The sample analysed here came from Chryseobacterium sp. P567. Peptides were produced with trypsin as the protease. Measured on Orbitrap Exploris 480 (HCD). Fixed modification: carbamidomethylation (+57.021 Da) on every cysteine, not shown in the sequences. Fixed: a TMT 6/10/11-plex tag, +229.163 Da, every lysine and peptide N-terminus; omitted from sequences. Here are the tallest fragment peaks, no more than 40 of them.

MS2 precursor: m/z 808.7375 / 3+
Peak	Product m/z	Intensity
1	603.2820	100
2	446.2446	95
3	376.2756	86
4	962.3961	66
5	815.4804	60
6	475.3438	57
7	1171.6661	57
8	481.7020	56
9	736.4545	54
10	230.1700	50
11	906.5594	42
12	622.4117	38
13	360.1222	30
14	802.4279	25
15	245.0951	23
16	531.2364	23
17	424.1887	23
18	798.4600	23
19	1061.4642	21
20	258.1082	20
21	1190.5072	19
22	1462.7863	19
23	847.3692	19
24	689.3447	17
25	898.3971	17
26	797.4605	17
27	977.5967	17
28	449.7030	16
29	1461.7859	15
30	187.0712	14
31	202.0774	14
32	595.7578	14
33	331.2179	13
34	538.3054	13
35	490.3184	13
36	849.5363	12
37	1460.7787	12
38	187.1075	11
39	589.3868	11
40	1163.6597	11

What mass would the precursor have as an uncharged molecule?
The expression (m/z − 1.00728) × 3 evaluates to 2423.191 Da.

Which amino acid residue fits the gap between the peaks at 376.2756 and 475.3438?
Difference 99.0682, in line with valine (V) (residue mass 99.0684).

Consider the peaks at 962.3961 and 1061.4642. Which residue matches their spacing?
Subtraction gives 99.0681, which matches the residue mass of valine (V) (99.0684).

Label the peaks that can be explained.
[(376.2756, "y1"), (475.3438, "y2"), (622.4117, "y3"), (736.4545, "y4"), (849.5363, "y5"), (906.5594, "y6"), (977.5967, "y7"), (1163.6597, "y9"), (603.2820, "b3"), (847.3692, "b5"), (962.3961, "b6"), (1061.4642, "b7"), (1190.5072, "b8"), (898.3971, "b6-CH4SO"), (331.2179, "a1"), (187.0712, "GE internal"), (245.0951, "PM(ox) internal"), (258.1082, "EAG internal"), (360.1222, "DPM(ox) internal"), (230.1700, "intact tag")]

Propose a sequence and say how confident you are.
EEDPM(ox)DVEAGEAGLNFVK
Probability: 99%

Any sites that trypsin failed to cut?
No site was missed.

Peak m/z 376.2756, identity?
What appears at m/z 376.2756 is y1, namely the last residue (K), charge 1+.

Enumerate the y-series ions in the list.
y1, y2, y3, y4, y5, y6, y7 and y9.